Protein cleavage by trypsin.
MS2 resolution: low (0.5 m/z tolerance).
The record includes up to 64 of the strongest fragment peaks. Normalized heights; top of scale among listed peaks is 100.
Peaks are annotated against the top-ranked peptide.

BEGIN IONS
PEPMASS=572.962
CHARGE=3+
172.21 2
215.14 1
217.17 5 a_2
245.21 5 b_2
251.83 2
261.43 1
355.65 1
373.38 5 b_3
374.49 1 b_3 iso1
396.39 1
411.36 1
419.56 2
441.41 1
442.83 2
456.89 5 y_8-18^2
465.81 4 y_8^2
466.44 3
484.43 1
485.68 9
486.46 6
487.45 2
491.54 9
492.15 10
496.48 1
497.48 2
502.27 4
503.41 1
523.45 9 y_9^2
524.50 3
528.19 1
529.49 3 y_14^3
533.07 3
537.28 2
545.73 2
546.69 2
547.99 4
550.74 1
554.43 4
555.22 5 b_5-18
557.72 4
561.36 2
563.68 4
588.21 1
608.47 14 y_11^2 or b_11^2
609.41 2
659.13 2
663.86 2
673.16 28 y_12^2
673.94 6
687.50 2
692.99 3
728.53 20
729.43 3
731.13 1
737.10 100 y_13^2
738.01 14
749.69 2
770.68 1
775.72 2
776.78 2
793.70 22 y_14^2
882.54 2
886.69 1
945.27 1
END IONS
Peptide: MLQEAVDSLIDNGRR (0.99)
Modified residues: none
Formula: C70H121N23O25S
Calculated monoisotopic mass: 1715.8625 Da
Bond coverage: 5 of 14
Observed mass: 1715.864 Da
Residues the ladder does not order: E4-V6, S8-R15